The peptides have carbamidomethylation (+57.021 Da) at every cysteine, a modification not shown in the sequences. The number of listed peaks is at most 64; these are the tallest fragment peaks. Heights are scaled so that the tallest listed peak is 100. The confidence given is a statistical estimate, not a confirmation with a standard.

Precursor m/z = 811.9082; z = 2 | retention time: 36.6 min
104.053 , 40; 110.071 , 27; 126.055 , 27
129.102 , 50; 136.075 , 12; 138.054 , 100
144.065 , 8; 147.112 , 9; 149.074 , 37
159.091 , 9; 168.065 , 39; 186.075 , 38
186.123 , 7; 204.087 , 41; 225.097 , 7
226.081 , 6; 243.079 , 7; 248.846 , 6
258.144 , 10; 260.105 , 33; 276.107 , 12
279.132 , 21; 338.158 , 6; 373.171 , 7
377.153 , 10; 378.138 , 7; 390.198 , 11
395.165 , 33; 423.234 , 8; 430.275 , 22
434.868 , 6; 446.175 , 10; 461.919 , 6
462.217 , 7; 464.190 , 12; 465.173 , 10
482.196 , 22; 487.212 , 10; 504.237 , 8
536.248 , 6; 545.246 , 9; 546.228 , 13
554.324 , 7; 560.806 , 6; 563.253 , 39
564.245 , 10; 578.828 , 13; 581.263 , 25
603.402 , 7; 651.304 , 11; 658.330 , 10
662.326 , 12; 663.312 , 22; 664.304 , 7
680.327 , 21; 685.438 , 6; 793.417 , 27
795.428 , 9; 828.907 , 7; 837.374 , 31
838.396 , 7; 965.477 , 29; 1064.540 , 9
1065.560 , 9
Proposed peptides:
- MQNGKVKWFNNEK, probability 0.99
Mods: none
Calculated monoisotopic mass: 1621.8035 Da
Mass error: -1.0 ppm
Explained intensity: 26%
Backbone bonds with an ion: 8 of 12
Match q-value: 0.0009
Protein match: Cold shock protein CspD (cspD, P51777)
Protein's organism: Bacillus subtilis
Stretches of unproven order: M1-Q2, N3-K5, N11-E12
Marked peaks:
104.053 , 40 imm(M); 110.071 , 27 ?; 126.055 , 27 ?
129.102 , 50 y1-18; 136.075 , 12 ?; 138.054 , 100 ?
144.065 , 8 ?; 147.112 , 9 y1; 149.074 , 37 ?
159.091 , 9 imm(W); 168.065 , 39 ?; 186.075 , 38 ?
186.123 , 7 ?; 204.087 , 41 ?; 225.097 , 7 ?
226.081 , 6 ?; 243.079 , 7 b2-17; 248.846 , 6 ?
258.144 , 10 y2-18; 260.105 , 33 b2; 276.107 , 12 ?
279.132 , 21 ?; 338.158 , 6 ?; 373.171 , 7 y3-17
377.153 , 10 ?; 378.138 , 7 ?; 390.198 , 11 y3
395.165 , 33 ?; 423.234 , 8 ?; 430.275 , 22 ?
434.868 , 6 ?; 446.175 , 10 ?; 461.919 , 6 ?
462.217 , 7 ?; 464.190 , 12 ?; 465.173 , 10 ?
482.196 , 22 ?; 487.212 , 10 y4-17; 504.237 , 8 y4
536.248 , 6 ?; 545.246 , 9 ?; 546.228 , 13 ?
554.324 , 7 ?; 560.806 , 6 ?; 563.253 , 39 ?
564.245 , 10 ?; 578.828 , 13 ?; 581.263 , 25 ?
603.402 , 7 ?; 651.304 , 11 y5; 658.330 , 10 b6
662.326 , 12 ?; 663.312 , 22 ?; 664.304 , 7 ?
680.327 , 21 ?; 685.438 , 6 ?; 793.417 , 27 ?
795.428 , 9 ?; 828.907 , 7 ?; 837.374 , 31 y6
838.396 , 7 ?; 965.477 , 29 y7; 1064.540 , 9 y8
1065.560 , 9 ?

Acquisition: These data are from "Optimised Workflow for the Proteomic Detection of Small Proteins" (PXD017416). This sample is of Bacillus subtilis subsp. subtilis str. 168 origin. Recorded for this sample: strain: 168 trp+; material: cells (intracellular proteins); extract: Lys-C digest; method: Q Exactive, HCD. The peptide ions were fragmented by HCD.